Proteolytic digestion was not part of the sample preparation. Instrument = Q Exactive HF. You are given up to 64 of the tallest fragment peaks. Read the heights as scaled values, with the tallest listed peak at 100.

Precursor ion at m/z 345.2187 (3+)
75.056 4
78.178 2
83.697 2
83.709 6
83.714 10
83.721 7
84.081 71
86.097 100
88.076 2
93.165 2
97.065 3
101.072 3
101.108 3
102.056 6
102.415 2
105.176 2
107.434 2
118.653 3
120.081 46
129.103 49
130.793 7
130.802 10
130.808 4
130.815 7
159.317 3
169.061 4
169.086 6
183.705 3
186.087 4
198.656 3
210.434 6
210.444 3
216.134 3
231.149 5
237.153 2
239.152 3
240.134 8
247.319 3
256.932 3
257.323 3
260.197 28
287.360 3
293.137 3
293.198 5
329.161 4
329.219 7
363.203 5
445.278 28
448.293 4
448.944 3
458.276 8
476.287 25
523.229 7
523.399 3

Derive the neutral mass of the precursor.
By the relation M = (m/z − 1.00728) × 3, M is 1032.634 Da.

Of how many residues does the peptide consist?
A total of 9 residues.

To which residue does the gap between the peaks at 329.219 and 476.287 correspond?
The interval measures 147.068 and matches phenylalanine (F), residue mass 147.068.

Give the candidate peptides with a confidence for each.
KSLFLGQKL [98%]

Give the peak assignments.
84.08: imm. K-NH3, 86.10: imm. L/I, 101.07: imm. Q, 101.11: a1, 120.08: imm. F, 186.09: internal GQ, 216.13: b2, 260.20: y2, 329.22: b3, 445.28: y4, 448.29: a4, 458.28: b4-H2O, 476.29: b4

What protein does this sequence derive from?
Core histone macro-H2A.1 (MACROH2A1, O75367), residues 189 to 197.

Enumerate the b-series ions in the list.
b2, b3 and b4.

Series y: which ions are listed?
y2 and y4.

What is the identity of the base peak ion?
The peak at m/z 86.097 is the ion imm. L/I, which here means the immonium ion of leucine or isoleucine.